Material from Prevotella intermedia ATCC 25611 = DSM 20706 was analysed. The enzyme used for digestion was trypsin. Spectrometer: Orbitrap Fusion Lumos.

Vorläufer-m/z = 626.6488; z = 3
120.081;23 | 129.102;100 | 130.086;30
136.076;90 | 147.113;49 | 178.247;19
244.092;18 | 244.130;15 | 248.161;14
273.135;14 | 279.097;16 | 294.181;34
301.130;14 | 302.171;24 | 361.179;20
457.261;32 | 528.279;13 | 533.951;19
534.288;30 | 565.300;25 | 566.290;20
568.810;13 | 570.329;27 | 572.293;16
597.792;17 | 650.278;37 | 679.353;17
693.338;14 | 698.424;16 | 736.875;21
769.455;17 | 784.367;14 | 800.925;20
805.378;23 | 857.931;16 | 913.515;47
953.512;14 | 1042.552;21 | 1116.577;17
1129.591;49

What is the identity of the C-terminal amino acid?
K (lysine).

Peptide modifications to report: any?
No, none to report.

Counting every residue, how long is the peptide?
It contains 16 residues.

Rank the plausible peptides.
1. YDKNEVSEGSAKYLFK (near certain, 99%)

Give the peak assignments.
y_1 147.113
y_2 294.181
y_4 570.329
y_5 698.424
y_6 769.455
y_8 913.515
y_8(2+) 457.261
y_9 1042.552
y_10 1129.591
y_10(2+) 565.300
y_12(2+) 679.353
y_14(3+) 533.951
y_15(2+) 857.931
y_15(3+) 572.293
b_2 279.097
b_5 650.278
y_1-H2O 129.102
y_1-NH3 130.086
b_14-NH3(2+) 784.367
internal NE 244.092
internal DK 244.130
immonium F 120.081
immonium Y 136.076
y_14(3+) M+1 534.288